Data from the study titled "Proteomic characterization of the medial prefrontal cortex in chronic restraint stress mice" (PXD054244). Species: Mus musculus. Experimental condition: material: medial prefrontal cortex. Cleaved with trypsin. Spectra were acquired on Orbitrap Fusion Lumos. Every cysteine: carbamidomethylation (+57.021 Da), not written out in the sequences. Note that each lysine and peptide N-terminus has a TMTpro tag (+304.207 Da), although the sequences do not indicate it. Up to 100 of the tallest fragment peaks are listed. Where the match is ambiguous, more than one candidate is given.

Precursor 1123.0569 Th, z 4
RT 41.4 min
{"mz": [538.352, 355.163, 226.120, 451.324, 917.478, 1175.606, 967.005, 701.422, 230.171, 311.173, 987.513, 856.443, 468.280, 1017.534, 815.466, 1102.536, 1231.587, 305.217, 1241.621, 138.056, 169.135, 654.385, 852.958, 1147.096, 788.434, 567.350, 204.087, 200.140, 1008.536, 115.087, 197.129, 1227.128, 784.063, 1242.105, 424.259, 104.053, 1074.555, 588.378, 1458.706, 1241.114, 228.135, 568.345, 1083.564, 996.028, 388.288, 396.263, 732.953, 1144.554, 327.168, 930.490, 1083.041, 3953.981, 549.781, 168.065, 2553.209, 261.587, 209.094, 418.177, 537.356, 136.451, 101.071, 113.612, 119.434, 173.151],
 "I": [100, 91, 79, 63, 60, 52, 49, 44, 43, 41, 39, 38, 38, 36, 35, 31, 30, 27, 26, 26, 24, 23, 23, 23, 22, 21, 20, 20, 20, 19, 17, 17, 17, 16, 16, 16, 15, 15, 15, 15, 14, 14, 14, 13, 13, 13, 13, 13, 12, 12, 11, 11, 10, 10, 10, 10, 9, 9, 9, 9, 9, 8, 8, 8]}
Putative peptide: YVSSDGTEKEEVTMQGMPQEPVNIEDGDNYSK
Posterior probability: 99%
Other contenders: none
Explained intensity: 76%; Source protein: Ankyrin-2 (Ank2, Q8C8R3); Protein positions: 3848-3879; Protein's organism: Mus musculus; Residues whose order the peaks leave open: S4-D5, G6-K9, P18-V22, N23-I24
Peak labels:
imm. Q	101.07
imm. M	104.05
PV-CO internal	169.14
PV internal	197.13
NI-CO internal	200.14
PQ internal	226.12
NI internal	228.14
intact tag	305.22
PVN internal	311.17
PQE internal	355.16
TMQG internal	418.18
PVNI internal	424.26
y1	451.32
b1	468.28
y2	538.35
b2	567.35
b3	654.39
y3	701.42
b9²⁺	788.43
y4	815.47
b10²⁺	852.96
b5	856.44
b11²⁺	917.48
y5	930.49
b12²⁺	967.01
y6	987.51
b13-H2O²⁺	1008.54
b13²⁺	1017.53
b14-NH3²⁺	1074.56
b14²⁺	1083.04
y7	1102.54
b15²⁺	1147.10
b16²⁺	1175.61
y8	1231.59
b17²⁺	1241.11
b17²⁺ 13C	1241.62
y10	1458.71